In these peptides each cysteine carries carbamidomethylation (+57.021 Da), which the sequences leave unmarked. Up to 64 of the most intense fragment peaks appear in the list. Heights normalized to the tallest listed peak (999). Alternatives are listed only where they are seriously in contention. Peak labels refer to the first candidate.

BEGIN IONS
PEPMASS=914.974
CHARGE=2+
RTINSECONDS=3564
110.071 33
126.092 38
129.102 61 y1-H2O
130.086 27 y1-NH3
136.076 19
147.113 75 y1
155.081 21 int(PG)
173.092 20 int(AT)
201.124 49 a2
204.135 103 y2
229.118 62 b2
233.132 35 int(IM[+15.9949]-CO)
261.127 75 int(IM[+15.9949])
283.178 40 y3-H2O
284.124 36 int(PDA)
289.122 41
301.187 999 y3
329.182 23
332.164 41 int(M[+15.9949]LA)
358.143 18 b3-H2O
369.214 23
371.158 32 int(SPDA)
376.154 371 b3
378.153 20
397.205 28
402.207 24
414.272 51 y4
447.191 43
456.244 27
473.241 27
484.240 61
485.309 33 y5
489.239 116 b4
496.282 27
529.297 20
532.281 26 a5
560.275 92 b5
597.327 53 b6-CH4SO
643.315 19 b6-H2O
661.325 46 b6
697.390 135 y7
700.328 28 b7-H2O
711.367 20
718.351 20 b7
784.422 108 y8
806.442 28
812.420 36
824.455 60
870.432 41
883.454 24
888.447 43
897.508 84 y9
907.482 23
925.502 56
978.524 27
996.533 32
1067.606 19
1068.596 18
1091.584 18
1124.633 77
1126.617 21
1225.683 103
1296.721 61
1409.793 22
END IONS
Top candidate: DIM[+15.9949]LATGK[+86.0004]LSPDAIPGK, 99%
Elemental formula: C79H133N19O28S; Intensity explained: 71%; Backbone bonds with an ion: 14 of 16; Protein's organism: Mus musculus; Observed mass: 1827.933 Da; Order taken from the database: D1-I2, P11-D12

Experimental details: The sample derives from Mus musculus. The sample: material: liver; genotype: Acsf3 knockdown (sh-Acsf3); time: 21 hour; extract: anti-malonyl-lysine antibody enrichment; spike-in: heavy SILAC liver reference mix. For digestion, trypsin was used. Instrument = Orbitrap Exploris 480; fragmentation = HCD.